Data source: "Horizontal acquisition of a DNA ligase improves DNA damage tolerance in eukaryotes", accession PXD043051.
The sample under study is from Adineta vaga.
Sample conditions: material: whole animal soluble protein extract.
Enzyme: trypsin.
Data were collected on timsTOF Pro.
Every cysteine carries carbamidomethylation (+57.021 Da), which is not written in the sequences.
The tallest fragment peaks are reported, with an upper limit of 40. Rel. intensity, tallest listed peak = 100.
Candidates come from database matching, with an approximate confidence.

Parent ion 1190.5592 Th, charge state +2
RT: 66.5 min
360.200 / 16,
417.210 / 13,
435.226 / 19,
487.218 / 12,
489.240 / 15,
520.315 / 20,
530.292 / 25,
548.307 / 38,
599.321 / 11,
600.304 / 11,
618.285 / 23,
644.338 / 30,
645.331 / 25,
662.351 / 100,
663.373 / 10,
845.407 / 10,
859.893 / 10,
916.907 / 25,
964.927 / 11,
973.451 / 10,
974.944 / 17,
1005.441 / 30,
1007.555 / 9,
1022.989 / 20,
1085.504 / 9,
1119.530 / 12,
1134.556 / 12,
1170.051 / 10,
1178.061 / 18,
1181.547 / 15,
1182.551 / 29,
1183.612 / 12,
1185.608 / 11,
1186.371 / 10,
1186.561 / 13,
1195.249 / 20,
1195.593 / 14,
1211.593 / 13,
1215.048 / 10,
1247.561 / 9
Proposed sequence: TFSVINPSTGEEICQVEEANR
ID confidence: 99%
Modified residues: only the fixed ones
Formula: C99H158N28O38S
Matched intensity: 64%
Bonds covered: 10 of 20
Ions assigned: 360.20 y(3), 489.24 y(4), 618.29 y(5), 845.41 y(7), 1005.44 y(8), 1247.56 y(10), 859.89 y(15)++, 916.91 y(16)++, 973.45 y(17)++, 1022.99 y(18)++, 435.23 b(4), 548.31 b(5), 662.35 b(6), 964.93 y(17)-NH3++, 417.21 b(4)-H2O, 530.29 b(5)-H2O, 644.34 b(6)-H2O, 645.33 b(6)-NH3, 520.32 a(5), 1181.55 p-H2O++